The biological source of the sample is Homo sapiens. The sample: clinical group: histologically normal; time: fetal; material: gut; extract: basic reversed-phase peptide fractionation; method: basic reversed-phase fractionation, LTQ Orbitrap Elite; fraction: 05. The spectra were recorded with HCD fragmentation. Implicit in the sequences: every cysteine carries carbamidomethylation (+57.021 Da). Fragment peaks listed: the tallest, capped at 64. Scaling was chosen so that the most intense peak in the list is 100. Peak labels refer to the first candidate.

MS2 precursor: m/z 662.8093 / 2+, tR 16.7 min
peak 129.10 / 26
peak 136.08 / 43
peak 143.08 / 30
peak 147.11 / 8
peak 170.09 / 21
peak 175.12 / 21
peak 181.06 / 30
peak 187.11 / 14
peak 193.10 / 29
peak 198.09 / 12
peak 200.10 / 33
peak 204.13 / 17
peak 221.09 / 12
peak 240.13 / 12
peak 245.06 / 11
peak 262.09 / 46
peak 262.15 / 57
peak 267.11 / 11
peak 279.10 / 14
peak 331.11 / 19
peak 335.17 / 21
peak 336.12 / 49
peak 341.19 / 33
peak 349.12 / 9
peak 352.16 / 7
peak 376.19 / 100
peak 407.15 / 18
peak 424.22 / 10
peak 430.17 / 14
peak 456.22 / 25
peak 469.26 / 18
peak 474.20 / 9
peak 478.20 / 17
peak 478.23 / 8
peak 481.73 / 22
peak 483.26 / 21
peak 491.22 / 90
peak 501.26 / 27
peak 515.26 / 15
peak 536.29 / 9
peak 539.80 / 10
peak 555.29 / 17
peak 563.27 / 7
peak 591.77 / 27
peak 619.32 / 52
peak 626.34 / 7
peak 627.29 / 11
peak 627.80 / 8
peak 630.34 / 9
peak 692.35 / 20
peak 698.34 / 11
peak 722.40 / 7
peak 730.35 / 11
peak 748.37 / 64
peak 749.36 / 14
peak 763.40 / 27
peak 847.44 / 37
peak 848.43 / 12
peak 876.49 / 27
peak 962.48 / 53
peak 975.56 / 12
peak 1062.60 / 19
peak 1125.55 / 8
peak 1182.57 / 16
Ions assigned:
136.08: immonium Y
143.08: b2
175.12: y1
193.10: GY-CO internal
200.10: b3
221.09: GY internal
262.15: y2
279.10: YD internal
336.12: GYD internal
376.19: y3
407.15: AGYD internal
424.22: y7²⁺
474.20: y4-NH3
478.20: b5
481.73: y8²⁺
491.22: y4
563.27: y9²⁺
591.77: y10²⁺
619.32: y5
627.29: y11²⁺
730.35: y6-H2O
Call: AAGYDVEKN[+0.9840]NSR
Assignment confidence: likely, 75%
Next best: AAGYDVEKNN[+0.9840]SR - long shot, 25%
Observed mass: 1323.604 Da